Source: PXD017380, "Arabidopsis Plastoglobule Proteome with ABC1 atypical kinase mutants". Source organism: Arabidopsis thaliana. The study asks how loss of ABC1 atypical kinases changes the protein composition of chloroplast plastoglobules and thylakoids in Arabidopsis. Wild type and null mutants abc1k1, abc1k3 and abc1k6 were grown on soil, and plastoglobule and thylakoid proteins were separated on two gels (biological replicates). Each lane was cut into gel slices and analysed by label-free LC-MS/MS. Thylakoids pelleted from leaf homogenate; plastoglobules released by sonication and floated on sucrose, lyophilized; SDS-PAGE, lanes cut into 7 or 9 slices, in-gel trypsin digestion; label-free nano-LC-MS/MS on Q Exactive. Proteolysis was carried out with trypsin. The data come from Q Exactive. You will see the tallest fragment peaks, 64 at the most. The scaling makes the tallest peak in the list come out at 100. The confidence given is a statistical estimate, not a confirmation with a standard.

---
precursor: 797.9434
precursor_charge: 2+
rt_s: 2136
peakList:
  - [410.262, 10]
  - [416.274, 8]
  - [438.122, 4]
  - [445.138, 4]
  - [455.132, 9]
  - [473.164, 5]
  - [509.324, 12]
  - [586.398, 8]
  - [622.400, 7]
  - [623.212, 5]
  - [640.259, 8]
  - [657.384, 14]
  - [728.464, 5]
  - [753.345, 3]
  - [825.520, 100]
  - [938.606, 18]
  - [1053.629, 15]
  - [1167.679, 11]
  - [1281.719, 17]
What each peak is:
586.398 → y6
728.464 → y8
825.520 → y9
938.606 → y10
1053.629 → y11
1167.679 → y12
1281.719 → y13
640.259 → b6-NH3
753.345 → b7-NH3
473.164 → int ENND
Top hit: AIENNDLPAAGLVLGK
P(correct): 0.90
Other candidates: none
Mods: none
Elemental formula: C70H119N19O23
Monoisotopic mass: 1593.8726 Da
Error: -0.2 ppm
Cleavages seen: 7 of 15
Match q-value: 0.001
Neutral mass: 1593.872 Da
Residues the ladder does not order: A1-E3, G11-K16